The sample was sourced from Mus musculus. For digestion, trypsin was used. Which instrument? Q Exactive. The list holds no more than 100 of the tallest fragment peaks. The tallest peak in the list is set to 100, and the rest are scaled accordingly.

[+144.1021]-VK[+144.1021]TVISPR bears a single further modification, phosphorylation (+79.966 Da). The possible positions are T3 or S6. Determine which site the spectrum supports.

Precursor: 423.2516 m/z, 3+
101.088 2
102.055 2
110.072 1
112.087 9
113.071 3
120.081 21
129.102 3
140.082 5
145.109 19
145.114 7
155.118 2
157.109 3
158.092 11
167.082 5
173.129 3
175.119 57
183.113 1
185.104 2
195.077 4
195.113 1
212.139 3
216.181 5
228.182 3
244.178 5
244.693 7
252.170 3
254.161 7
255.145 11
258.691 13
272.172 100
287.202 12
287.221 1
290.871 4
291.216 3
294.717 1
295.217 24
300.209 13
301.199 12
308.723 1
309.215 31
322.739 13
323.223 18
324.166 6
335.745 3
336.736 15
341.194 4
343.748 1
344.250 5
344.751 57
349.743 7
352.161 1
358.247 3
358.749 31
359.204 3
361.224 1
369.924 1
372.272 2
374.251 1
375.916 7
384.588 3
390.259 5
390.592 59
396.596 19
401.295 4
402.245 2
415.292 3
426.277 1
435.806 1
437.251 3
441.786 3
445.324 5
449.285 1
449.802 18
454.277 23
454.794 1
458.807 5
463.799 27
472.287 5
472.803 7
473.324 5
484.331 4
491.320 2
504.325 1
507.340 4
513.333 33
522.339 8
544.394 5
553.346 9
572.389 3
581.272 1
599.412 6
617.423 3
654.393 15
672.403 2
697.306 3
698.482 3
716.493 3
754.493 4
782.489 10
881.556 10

S6, not T3, is consistent with b3(2+) at 309.215, b4(2+) at 358.749 and b4 at 716.493. The modification is on S6: [+144.1021]-VK[+144.1021]TVIS[+79.9663]PR.

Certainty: 99%
Ion assignments: 112.087 [Imm-R-17] | 145.109 [tag ion] | 157.109 [y1-18] | 158.092 [y1-17] | 175.119 [y1] | 216.181 [a1] | 244.178 [b1] | 254.161 [y2-18] | 255.145 [y2-17] | 258.691 [b2(2+)] | 272.172 [y2] | 300.209 [b3-18(2+)] | 309.215 [b3(2+)] | 341.194 [y3-98] | 349.743 [b4-18(2+)] | 358.749 [b4(2+)] | 374.251 [int. K[+144.1021]T] | 390.592 [parent-98(3+)] | 415.292 [b5(2+)] | 449.802 [b6-98(2+)] | 454.277 [y4-98] | 463.799 [y7-98(2+)] | 473.324 [int. K[+144.1021]TV] | 553.346 [y5-98] | 599.412 [b3-18] | 617.423 [b3] | 654.393 [y6-98] | 698.482 [b4-18] | 716.493 [b4]